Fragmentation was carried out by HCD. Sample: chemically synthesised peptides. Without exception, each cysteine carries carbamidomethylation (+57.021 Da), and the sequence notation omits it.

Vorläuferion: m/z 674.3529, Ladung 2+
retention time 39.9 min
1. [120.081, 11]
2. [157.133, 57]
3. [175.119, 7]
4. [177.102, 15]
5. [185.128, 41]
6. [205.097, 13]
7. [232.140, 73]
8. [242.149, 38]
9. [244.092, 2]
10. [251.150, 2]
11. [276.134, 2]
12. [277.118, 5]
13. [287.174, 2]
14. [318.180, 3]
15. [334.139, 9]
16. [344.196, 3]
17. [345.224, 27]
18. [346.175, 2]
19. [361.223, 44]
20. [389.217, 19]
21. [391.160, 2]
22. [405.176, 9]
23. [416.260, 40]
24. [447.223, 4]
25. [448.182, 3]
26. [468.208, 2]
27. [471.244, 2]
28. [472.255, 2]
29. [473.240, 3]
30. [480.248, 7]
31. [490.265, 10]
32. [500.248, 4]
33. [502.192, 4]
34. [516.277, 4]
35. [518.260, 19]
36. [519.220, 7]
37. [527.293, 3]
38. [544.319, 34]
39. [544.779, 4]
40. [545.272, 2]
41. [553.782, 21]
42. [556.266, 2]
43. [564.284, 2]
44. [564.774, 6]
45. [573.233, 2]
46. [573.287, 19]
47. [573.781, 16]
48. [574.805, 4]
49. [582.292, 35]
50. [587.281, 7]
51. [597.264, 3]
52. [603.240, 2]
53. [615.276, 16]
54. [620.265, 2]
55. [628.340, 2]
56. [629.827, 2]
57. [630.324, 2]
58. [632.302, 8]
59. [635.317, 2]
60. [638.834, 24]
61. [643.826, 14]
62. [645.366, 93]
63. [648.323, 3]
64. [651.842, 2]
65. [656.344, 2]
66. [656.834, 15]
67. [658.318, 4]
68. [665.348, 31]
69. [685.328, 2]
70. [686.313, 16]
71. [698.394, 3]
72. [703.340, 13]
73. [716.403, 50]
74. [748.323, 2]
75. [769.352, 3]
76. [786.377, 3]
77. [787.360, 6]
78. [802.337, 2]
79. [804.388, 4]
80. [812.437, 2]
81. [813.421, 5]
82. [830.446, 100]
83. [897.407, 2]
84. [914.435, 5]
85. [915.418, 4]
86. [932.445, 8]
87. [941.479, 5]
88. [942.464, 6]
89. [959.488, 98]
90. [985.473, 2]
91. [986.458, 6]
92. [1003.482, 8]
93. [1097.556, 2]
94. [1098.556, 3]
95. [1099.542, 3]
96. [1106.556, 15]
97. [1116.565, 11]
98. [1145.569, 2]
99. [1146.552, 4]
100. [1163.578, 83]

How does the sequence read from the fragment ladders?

Since the precursor at m/z 674.3529 has charge 2+, its neutral mass is 1346.691 Da.

y ladder as read from the C-terminus, with water plus a proton (19.018) as the base:
y1 175.119: +156.101 = R
y2 232.140: +57.021 = G
y3 345.224: +113.084 = L/I
y4 416.260: +71.036 = A
y5 544.319: +128.059 = Q
y6 645.366: +101.047 = T
y7 716.403: +71.037 = A
y8 830.446: +114.043 = N
y9 959.488: +129.042 = E
y10 1106.556: +147.068 = F
y11 1163.578: +57.022 = G
MH+ - last y ion: 184.12 = possibly A + L/I

From the N-terminus, the b series, with one proton (1.007) as its origin:
b2 185.128: +184.121 = possibly A + L/I
b3 242.149: +57.021 = G
b4 389.217: +147.068 = F
b5 518.260: +129.043 = E
b6 632.302: +114.042 = N
b7 703.340: +71.038 = A
b8 804.388: +101.048 = T
b9 932.445: +128.057 = Q
b10 1003.482: +71.037 = A
b11 1116.565: +113.083 = L/I
From the final b ion to the whole peptide (MH+ minus water): 213.12 = possibly G + R, or N + V

Combined: (184.121 Da)GFENATQALGR. These steps give only the mass of each gap. L = Leu or Ile.

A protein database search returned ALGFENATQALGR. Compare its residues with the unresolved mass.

184.121 = AL (calculated 184.121)
Its calculated mass is 1346.694 Da, and the precursor gives 1346.691.

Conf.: 99%
Ion assignments:
830.446  y(8)
959.488  y(9)
645.366  y(6)
1163.578  y(11)
232.140  y(2)
157.133  a(2)
716.403  y(7)
361.223  a(4)
185.128  b(2)
416.260  y(4)
242.149  b(3)
582.292  y(11)++
544.319  y(5)
665.348  precursor-H2O++
345.224  y(3)
638.834  y(12)++
553.782  y(10)++
518.260  b(5)
389.217  b(4)
573.287  y(11)-H2O++
615.276  b(6)-NH3
573.781  y(11)-NH3++
686.313  b(7)-NH3
1106.556  y(10)
177.102  internal-GF-CO
703.340  b(7)
205.097  internal-GF
120.081  imm(F)
1116.565  b(11)
490.265  a(5)
334.139  internal-GFE
932.445  b(9)
1003.482  b(10)
632.302  b(6)
480.248  y(9)++
175.119  y(1)
942.464  y(9)-NH3
787.360  b(8)-NH3
986.458  b(10)-NH3
277.118  internal-FE
941.479  y(9)-H2O
813.421  y(8)-NH3
914.435  b(9)-H2O
804.388  b(8)
500.248  b(5)-H2O
447.223  internal-LGFE
1146.552  y(11)-NH3
544.779  y(10)-H2O++
915.418  b(9)-NH3
786.377  b(8)-H2O
1099.542  b(11)-NH3
1098.556  b(11)-H2O
318.180  internal-LGF
448.182  internal-GFEN
527.293  y(5)-NH3
698.394  y(7)-H2O
545.272  y(10)-NH3++
244.092  internal-EN
630.324  y(12)-NH3++
629.827  y(12)-H2O++
685.328  b(7)-H2O
985.473  b(10)-H2O
391.160  internal-FEN
812.437  y(8)-H2O
628.340  y(6)-NH3
1145.569  y(11)-H2O
471.244  y(9)-H2O++